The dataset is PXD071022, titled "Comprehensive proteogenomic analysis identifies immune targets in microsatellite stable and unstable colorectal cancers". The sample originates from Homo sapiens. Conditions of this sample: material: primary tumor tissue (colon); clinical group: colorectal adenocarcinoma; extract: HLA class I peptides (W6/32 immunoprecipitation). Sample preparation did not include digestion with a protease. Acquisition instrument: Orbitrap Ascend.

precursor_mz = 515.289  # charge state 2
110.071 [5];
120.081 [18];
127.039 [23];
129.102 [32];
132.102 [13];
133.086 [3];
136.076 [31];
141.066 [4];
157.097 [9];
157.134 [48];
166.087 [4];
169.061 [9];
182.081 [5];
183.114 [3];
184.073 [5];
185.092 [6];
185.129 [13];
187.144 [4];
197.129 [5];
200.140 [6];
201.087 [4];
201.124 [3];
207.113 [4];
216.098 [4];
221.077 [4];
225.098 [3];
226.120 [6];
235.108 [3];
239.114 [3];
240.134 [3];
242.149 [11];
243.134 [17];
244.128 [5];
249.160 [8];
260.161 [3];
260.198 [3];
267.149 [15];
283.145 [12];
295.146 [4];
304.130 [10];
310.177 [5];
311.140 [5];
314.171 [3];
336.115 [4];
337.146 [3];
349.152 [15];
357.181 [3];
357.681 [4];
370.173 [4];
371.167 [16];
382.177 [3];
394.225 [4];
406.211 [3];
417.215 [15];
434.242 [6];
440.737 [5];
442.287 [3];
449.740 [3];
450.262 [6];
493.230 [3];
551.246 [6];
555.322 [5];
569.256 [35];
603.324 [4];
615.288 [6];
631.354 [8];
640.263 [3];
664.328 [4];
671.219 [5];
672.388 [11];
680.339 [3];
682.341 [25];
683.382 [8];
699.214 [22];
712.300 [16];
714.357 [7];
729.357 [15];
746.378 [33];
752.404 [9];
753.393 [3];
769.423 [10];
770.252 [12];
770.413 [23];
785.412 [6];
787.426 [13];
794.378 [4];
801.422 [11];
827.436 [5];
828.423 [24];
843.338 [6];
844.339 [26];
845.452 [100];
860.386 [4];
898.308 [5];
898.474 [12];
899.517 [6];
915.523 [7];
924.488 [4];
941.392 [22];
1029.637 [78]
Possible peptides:
* ALVDRQSQL [0.99]
Modified residues: none; Molecular formula: C43H76N14O15; Theoretical neutral mass: 1028.5615 Da; Intensity explained: 33%; Bond coverage: 7 of 8; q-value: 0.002; Protein: Collectin-12 (COLEC12, Q5KU26); Taxon: Homo sapiens; Measured neutral mass: 1028.563 Da; Order taken from the database: A1-L2
Ions assigned: 132.102 y1 | 260.161 y2 | 631.354 y5 | 746.378 y6 | 845.452 y7 | 185.129 b2 | 555.322 b5 | 683.382 b6 | 770.413 b7 | 898.474 b8 | 449.740 b8^2+ | 242.149 y2-H2O | 243.134 y2-NH3 | 729.357 y6-NH3 | 827.436 y7-H2O | 828.423 y7-NH3 | 752.404 b7-H2O | 753.393 b7-NH3 | 440.737 b8-H2O^2+ | 157.134 a2